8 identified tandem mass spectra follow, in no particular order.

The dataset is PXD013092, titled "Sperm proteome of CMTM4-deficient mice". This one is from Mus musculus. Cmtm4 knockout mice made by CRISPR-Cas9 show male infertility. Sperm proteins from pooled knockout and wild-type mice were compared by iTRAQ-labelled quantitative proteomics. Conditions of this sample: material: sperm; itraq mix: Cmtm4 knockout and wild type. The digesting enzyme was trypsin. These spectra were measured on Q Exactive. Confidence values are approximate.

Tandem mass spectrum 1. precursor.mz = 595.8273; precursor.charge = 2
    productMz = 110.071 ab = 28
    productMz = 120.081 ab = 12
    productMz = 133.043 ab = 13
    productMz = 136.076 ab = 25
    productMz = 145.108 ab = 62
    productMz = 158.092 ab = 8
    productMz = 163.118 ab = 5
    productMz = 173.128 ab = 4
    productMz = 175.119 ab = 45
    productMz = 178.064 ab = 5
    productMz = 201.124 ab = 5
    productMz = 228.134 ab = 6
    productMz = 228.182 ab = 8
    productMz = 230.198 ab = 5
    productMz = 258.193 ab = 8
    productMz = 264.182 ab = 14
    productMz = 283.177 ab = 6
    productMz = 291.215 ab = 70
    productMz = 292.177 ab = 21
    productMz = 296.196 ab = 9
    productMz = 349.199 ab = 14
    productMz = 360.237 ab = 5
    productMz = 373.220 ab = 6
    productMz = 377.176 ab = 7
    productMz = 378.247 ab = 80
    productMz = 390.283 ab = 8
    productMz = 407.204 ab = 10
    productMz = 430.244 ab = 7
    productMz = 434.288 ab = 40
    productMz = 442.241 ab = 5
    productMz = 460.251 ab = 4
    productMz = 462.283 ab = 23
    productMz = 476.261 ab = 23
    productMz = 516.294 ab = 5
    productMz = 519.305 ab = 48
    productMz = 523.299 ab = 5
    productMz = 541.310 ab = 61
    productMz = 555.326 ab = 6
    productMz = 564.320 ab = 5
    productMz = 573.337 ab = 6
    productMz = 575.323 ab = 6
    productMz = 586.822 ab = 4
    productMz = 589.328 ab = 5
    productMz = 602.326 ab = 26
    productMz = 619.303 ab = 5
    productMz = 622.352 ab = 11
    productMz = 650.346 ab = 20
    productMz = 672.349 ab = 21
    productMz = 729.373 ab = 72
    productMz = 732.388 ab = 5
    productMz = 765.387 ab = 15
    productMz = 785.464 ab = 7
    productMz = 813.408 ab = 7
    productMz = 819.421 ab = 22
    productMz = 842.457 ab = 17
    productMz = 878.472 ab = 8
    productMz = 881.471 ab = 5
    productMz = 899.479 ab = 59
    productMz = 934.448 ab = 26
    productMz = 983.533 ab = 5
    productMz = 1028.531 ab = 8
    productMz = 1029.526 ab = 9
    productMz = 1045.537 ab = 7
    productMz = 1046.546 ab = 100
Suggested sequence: (+144.10)-FGLGMYSK(+144.10) (prob. 0.99)
Assignments:
y2+	378.247
y5+	729.373
y1+	291.215
cleaved tag	145.108
y3+	541.310
y7+	899.479
b4+	519.305
a3+	434.288
immonium Y	136.076
b3+	462.283
y4+	672.349
b1+	292.177
b5+	650.346
y6+	842.457
b2+	349.199
a1+	264.182
immonium F	120.081
a5+	622.352
b6+	813.408
internal-GLG	228.134
y7-H2O+	881.471
y3-H2O+	523.299
y2-H2O+	360.237
precursor-H2O++	586.822

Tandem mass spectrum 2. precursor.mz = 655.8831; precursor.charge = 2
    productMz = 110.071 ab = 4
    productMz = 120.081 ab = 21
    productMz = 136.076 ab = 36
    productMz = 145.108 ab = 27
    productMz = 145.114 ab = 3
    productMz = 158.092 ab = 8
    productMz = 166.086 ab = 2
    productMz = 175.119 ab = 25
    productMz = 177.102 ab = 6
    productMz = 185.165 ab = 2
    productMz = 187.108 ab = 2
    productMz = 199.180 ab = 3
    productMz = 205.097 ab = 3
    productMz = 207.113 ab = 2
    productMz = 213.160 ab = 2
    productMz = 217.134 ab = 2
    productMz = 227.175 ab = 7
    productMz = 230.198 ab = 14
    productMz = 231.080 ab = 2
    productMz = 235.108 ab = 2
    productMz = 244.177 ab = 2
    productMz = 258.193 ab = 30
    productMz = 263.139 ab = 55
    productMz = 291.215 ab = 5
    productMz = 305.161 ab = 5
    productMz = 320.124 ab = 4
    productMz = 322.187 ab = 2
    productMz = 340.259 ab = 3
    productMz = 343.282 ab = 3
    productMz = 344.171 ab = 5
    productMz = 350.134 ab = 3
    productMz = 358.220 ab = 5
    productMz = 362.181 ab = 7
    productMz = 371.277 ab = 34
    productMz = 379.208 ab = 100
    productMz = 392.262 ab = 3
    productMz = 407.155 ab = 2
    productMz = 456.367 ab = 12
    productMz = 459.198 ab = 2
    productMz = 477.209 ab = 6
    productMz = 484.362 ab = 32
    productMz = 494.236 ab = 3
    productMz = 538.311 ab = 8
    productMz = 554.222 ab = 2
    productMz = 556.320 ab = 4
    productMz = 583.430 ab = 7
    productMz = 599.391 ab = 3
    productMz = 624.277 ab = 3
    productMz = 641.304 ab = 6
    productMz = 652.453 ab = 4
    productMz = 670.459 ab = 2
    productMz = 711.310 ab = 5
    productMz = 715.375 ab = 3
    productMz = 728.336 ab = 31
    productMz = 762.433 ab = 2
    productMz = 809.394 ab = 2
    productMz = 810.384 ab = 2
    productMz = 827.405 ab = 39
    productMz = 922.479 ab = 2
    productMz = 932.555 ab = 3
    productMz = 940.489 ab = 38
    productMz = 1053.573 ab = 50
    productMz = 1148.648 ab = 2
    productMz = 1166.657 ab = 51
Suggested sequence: (+144.10)-LLLVSFDGFR (prob. 0.99)
Assignments:
y3+	379.208
y9+	1053.573
y7+	827.405
y8+	940.489
b2+	371.277
b3+	484.362
y6+	728.336
b1+	258.193
cleaved tag	145.108
y1+	175.119
immonium F	120.081
a1+	230.198
a3+	456.367
y1-NH3+	158.092
y3-NH3+	362.181
internal-LL	227.175
b4+	583.430
internal-GF-CO	177.102
y4-NH3+	477.209
y5+	641.304
y2-NH3+	305.161
y6-NH3+	711.310
b5-H2O+	652.453
internal-FDG	320.124
a2+	343.282
y4+	494.236
y5-NH3+	624.277
internal-GF	205.097
b7+	932.555
internal-SFD	350.134
internal-LL-CO	199.180
internal-SFDG	407.155
internal-SF-CO	207.113
b5+	670.459
internal-SF	235.108
y7-NH3+	810.384
internal-LV	213.160
y2+	322.187
y7-H2O+	809.394
internal-VS	187.108
y8-H2O+	922.479
internal-LV-CO	185.165

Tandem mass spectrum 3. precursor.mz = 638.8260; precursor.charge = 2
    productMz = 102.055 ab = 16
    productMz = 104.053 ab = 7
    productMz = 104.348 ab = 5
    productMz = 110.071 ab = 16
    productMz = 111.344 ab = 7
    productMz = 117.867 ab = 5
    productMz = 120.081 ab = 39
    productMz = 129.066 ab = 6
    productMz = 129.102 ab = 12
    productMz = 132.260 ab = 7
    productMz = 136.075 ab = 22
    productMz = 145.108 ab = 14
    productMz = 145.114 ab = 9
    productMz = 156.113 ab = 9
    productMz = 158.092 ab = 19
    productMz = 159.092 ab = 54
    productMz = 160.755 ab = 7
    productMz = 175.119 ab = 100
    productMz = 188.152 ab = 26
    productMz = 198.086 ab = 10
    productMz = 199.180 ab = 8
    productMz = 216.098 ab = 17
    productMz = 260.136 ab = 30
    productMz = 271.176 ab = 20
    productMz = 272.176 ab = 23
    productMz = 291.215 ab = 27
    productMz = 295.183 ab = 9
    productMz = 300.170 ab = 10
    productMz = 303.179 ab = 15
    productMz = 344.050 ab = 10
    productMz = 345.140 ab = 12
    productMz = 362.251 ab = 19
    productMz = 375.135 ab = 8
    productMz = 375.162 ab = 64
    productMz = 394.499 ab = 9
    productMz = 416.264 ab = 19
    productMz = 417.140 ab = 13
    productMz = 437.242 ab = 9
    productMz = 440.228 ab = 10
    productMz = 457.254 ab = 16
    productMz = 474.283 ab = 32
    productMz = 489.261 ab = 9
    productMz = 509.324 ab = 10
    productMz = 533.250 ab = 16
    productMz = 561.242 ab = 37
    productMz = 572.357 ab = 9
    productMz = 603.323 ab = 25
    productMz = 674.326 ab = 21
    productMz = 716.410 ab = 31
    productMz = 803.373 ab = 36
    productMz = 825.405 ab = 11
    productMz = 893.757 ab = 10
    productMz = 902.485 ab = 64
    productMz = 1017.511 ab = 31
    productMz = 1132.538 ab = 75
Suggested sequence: (+144.10)-DDWLEWLR (prob. 0.99)
Assignments:
y1+	175.119
b2+	375.162
y6+	902.485
immonium W	159.092
b3+	561.242
b5+	803.373
y3+	474.283
y5+	716.410
y7+	1017.511
b1+	260.136
y4+	603.323
internal-WL-CO	272.176
b4+	674.326
y2-NH3+	271.176
y1-NH3+	158.092
a3+	533.250
immonium E	102.055
y3-NH3+	457.254
cleaved tag	145.108
internal-WL	300.170

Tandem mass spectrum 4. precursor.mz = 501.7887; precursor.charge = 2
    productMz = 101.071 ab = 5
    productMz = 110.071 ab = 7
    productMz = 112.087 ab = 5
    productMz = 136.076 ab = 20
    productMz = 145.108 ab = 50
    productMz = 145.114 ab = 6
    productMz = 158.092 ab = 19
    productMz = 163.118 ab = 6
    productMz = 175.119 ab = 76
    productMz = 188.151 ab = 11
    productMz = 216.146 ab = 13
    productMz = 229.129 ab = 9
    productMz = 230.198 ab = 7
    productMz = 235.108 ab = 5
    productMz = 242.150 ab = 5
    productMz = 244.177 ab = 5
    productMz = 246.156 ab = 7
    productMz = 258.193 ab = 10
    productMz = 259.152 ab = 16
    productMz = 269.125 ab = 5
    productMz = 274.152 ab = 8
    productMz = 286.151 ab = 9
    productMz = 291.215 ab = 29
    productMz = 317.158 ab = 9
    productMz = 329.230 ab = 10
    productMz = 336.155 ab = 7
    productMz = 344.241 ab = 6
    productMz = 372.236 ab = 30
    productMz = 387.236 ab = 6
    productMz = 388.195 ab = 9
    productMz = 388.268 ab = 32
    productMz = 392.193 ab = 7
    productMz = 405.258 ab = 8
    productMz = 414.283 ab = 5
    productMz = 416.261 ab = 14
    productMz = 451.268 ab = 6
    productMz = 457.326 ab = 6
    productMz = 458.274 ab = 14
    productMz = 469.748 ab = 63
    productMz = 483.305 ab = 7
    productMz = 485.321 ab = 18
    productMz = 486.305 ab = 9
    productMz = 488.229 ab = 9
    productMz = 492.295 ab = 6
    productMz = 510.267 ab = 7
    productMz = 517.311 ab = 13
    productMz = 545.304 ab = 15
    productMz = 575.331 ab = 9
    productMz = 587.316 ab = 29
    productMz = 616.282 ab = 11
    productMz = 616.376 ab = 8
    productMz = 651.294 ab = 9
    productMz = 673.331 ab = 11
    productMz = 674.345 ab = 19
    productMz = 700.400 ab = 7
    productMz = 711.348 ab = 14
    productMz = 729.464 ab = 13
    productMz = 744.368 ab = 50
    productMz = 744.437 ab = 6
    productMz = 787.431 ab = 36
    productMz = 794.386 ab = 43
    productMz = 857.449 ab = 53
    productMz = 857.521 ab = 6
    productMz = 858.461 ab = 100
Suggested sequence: (+144.10)-ALEELQR (prob. 0.99)
Assignments:
y1+	175.119
cleaved tag	145.108
y6+	787.431
b4+	587.316
y1-NH3+	158.092
y5+	674.345
y4+	545.304
y3+	416.261
b3+	458.274
b1+	216.146
a1+	188.151
b2+	329.230
y2-NH3+	286.151
b5+	700.400
immonium R-NH3	112.087
immonium Q	101.071

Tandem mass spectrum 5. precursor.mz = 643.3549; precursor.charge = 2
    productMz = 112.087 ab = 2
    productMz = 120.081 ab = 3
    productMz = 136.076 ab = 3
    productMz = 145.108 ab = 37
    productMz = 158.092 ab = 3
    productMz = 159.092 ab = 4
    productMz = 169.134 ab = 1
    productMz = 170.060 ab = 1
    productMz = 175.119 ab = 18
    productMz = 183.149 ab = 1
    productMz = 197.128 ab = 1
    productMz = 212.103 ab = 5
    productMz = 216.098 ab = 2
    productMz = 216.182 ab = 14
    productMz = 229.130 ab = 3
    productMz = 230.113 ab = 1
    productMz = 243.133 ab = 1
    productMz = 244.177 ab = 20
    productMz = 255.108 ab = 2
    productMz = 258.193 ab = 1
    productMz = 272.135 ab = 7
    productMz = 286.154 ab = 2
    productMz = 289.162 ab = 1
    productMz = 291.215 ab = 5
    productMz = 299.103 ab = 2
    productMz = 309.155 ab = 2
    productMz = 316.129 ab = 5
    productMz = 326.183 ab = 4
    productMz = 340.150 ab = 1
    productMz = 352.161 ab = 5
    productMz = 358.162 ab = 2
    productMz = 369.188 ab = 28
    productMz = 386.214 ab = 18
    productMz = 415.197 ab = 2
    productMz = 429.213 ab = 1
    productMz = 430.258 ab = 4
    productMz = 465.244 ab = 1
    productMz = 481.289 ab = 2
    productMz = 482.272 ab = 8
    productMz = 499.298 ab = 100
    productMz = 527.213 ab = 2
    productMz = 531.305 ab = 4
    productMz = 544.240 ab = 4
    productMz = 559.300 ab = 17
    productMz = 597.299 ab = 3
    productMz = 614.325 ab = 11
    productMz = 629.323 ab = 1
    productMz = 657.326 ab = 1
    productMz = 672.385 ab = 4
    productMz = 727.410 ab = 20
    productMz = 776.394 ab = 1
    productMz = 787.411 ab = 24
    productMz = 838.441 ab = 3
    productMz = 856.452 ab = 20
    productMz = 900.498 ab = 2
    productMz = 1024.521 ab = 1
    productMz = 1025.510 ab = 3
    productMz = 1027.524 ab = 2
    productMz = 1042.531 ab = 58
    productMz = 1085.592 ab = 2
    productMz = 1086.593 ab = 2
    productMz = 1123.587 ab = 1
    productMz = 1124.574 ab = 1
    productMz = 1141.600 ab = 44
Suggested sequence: (+144.10)-VWELDLPNR (prob. 0.99)
Assignments:
y4+	499.298
y8+	1042.531
cleaved tag	145.108
y3-NH3+	369.188
b5+	787.411
b1+	244.177
y6+	727.410
y7+	856.452
y3+	386.214
y1+	175.119
b3+	559.300
a1+	216.182
y5+	614.325
y4-NH3+	482.272
y2-NH3+	272.135
internal-PN	212.103
internal-WE	316.129
internal-WELD	544.240
immonium W	159.092
b2+	430.258
b4+	672.385
a3+	531.305
y8-NH3+	1025.510
y1-NH3+	158.092
y7-H2O+	838.441
y5-NH3+	597.299
b6+	900.498
internal-ELD	358.162
immonium R-NH3	112.087
y4-H2O+	481.289
y2+	289.162
internal-EL	243.133
y8-H2O+	1024.521
internal-WEL	429.213
internal-ELD-H2O	340.150

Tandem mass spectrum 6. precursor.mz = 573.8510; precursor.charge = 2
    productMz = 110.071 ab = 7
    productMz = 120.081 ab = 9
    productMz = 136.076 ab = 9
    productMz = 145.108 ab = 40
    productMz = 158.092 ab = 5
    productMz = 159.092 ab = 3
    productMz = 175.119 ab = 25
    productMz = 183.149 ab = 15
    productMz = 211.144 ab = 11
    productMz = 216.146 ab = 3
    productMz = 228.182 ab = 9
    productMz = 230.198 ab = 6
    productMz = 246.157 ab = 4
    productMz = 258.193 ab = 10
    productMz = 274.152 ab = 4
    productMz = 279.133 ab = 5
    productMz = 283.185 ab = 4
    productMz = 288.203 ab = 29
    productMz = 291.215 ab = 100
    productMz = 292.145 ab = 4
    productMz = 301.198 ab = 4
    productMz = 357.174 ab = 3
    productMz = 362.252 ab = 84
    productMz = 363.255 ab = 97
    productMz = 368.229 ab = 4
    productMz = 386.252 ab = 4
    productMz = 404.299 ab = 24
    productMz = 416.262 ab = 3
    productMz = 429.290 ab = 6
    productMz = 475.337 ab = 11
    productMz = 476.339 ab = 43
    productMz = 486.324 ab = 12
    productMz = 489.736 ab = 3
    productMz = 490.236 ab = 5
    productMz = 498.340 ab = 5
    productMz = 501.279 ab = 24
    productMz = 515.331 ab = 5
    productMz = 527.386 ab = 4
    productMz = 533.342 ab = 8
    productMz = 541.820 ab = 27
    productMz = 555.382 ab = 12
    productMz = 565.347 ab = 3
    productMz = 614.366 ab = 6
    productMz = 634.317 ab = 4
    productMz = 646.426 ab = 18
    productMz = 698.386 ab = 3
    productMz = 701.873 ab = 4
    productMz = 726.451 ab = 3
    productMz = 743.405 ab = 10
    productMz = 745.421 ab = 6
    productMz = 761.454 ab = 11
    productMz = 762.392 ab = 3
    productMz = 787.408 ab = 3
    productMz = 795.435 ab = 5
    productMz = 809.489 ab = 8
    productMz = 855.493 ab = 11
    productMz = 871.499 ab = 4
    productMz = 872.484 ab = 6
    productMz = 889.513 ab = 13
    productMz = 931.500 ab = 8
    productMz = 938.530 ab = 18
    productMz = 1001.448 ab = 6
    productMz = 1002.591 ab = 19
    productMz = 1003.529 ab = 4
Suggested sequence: (+144.10)-LQDLELK(+144.10) (prob. 0.99)
Assignments:
y1+	291.215
cleaved tag	145.108
y2+	404.299
b3+	501.279
y4+	646.426
y6+	889.513
y5+	761.454
b5+	743.405
b1+	258.193
y3+	533.342
y6-NH3+	872.484
a1+	230.198
b4+	614.366
y3-H2O+	515.331
b2+	386.252
y6-H2O+	871.499
internal-QDL	357.174

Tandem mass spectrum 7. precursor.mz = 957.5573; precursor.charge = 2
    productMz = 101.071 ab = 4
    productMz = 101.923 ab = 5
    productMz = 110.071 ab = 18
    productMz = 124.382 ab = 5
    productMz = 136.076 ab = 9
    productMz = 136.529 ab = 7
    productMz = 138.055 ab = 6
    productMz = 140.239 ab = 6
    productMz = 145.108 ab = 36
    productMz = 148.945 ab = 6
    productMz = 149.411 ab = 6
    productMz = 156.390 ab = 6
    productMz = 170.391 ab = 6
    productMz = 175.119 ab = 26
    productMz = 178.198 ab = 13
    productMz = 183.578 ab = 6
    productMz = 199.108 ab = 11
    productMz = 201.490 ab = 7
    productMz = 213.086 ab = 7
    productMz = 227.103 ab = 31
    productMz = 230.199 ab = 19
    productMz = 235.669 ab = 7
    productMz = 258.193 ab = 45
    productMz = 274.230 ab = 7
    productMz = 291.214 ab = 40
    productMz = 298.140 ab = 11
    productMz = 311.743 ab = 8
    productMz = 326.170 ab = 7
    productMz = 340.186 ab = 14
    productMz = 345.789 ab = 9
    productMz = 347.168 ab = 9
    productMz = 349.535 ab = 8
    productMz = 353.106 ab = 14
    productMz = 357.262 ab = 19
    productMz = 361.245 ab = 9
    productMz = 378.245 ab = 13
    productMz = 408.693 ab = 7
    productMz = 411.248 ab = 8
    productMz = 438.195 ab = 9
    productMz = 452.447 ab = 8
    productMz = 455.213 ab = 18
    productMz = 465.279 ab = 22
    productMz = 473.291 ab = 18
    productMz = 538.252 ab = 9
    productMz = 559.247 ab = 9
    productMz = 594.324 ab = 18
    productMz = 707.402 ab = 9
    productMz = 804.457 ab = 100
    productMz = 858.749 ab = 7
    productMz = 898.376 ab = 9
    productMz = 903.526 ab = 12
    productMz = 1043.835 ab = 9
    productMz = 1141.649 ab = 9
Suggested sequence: (+144.10)-LVPELDTVVPLESSK(+144.10) (prob. 0.99)
Assignments:
y6+	804.457
b1+	258.193
y1+	291.214
cleaved tag	145.108
internal-PE	227.103
y3+	465.279
a1+	230.199
b2+	357.262
internal-PELD	455.213
y4+	594.324
internal-PEL	340.186
y2+	378.245
y7+	903.526
internal-PE-CO	199.108
y5+	707.402
internal-VPE	326.170

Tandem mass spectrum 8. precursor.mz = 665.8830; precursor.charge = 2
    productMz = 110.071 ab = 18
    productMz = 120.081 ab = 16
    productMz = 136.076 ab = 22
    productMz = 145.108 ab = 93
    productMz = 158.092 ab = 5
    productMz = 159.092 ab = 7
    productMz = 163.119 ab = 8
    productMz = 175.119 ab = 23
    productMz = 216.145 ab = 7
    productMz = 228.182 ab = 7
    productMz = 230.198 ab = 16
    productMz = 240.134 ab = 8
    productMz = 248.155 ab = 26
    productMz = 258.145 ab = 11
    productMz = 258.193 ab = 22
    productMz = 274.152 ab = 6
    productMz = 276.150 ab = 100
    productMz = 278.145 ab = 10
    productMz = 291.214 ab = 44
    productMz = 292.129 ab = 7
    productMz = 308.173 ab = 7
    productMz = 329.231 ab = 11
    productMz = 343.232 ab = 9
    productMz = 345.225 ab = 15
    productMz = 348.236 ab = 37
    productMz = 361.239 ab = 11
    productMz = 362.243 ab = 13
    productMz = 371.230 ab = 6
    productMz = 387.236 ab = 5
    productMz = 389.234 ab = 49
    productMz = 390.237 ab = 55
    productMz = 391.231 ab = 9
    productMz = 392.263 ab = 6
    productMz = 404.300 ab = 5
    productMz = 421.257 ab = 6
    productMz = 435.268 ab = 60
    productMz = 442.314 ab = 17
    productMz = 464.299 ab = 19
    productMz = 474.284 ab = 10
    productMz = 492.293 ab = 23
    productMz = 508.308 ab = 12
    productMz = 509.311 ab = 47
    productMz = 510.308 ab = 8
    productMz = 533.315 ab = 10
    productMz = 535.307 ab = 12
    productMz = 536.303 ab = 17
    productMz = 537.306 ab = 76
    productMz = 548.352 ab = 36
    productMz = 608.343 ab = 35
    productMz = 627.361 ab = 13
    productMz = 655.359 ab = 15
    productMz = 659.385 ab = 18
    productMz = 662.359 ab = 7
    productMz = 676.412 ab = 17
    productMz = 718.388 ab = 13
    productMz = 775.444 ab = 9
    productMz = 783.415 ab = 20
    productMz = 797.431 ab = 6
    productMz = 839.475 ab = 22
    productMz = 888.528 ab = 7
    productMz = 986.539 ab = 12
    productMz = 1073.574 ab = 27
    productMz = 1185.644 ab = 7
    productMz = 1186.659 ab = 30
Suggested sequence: (+144.10)-LSFYQLSGK(+144.10) (prob. 0.99)
Assignments:
cleaved tag	145.108
y3+	435.268
y1+	291.214
y2+	348.236
y4+	548.352
y8+	1073.574
b3+	492.293
b1+	258.193
immonium Y	136.076
y6+	839.475
b5+	783.415
a3+	464.299
y5-NH3+	659.385
y5+	676.412
a1+	230.198
immonium F	120.081
b2+	345.225
b4+	655.359
a4+	627.361
y7+	986.539
internal-LSG	258.145
b3-H2O+	474.284
internal-LSG-H2O	240.134